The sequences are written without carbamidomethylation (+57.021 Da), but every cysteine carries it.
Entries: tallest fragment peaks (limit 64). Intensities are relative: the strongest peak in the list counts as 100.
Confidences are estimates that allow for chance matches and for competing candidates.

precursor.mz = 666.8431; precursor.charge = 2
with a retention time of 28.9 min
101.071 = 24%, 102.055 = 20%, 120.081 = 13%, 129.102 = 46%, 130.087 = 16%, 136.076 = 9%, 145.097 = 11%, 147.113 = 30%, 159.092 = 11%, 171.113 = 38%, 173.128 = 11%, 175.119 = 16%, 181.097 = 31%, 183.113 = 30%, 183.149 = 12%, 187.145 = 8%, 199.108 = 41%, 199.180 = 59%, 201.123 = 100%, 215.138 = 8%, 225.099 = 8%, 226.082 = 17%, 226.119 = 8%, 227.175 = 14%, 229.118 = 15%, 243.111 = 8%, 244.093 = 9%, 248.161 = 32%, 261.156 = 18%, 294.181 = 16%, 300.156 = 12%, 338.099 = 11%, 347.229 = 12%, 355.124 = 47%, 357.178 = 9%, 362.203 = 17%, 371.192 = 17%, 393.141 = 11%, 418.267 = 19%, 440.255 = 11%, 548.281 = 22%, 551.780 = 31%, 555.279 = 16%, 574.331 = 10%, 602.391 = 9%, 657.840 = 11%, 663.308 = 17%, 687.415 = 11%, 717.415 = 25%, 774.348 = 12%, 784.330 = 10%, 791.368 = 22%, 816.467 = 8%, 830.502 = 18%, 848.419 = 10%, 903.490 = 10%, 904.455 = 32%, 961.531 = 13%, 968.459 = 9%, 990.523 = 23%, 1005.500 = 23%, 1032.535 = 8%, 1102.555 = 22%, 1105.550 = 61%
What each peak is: 147.113 y1, 248.161 y2, 347.229 y3, 418.267 y4, 602.391 y6, 717.415 y7, 830.502 y8, 961.531 y9, 243.111 b2, 129.102 y1-H2O, 130.087 y1-NH3, 225.099 b2-H2O, 226.082 b2-NH3, 355.124 b3-NH3, 784.330 b7-H2O, 968.459 b9-H2O, 101.071 a1, 657.840 parent-H2O²⁺, 300.156 int. IDA, 371.192 int. DAIA, 102.055 imm(E)
Peptide call: QNEMIDAIAVTK (prob. 99%)
PTMs: none
Calculated mass: 1331.6755 Da
Precursor error: -2.9 ppm
Intensity explained: 32%
Backbone bonds with an ion: 9 of 11
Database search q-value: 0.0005
From protein: Large ribosomal subunit protein uL3 (RPL3, P14126)
Position in protein: 211-222
Protein's organism: Saccharomyces cerevisiae
Termini: one end was not made by the enzyme
Order not shown by the fragments: Q1-N2, A7-I8

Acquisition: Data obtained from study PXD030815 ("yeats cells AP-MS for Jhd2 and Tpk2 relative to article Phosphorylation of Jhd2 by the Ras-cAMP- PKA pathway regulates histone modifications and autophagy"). Organism: Saccharomyces cerevisiae. Sample details: material: affinity-purified protein complexes from cell lysate; medium: YPD rich medium; time: grown to OD600 1.0; extract: anti-FLAG or IgG bead affinity purification, on-bead trypsin digest. The proteins underwent trypsin digestion. Spectra were acquired by HCD fragmentation; the instrument was Q Exactive HF.